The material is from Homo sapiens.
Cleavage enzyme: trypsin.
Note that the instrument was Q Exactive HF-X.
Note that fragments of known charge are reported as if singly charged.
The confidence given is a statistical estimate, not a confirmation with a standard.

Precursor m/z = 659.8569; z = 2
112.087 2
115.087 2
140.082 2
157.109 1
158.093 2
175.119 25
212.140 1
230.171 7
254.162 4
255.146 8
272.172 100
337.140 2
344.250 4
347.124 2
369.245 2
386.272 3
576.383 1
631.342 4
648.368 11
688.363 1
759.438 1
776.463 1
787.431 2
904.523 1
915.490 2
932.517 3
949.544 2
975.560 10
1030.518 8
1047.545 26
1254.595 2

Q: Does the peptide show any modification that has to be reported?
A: Yes, the following: a TMT 6/10/11-plex tag on the N-terminus.

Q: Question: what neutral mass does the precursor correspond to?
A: 1317.699 Da; that is (m/z − 1.00728) times 2.

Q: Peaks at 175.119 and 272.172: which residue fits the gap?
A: The spacing comes out at 97.053. That corresponds to proline (P), residue mass 97.053.

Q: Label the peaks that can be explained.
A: y(1) +R 175.119 | y(2) +P 272.172 | b(1) +(tmt)-R 386.272 | b(3) +FD 648.368 | b(6) +GVQ 932.517 | b(7) +D 1047.545 | y(1)-H2O 157.109 | y(1)-NH3 158.093 | y(2)-H2O 254.162 | y(2)-NH3 255.146 | b(3)-NH3 631.342 | b(4)-NH3 688.363 | b(5)-NH3 787.431 | b(6)-NH3 915.490 | b(7)-NH3 1030.518 | a(6) 904.523 | imm R-NH3 112.087 | tag ion 230.171

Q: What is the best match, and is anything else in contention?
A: (tmt)-RFDGVQDPR
ID confidence: 99%

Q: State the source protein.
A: Membrane-associated progesterone receptor component 1 (PGRMC1, O00264), residues 80 to 88.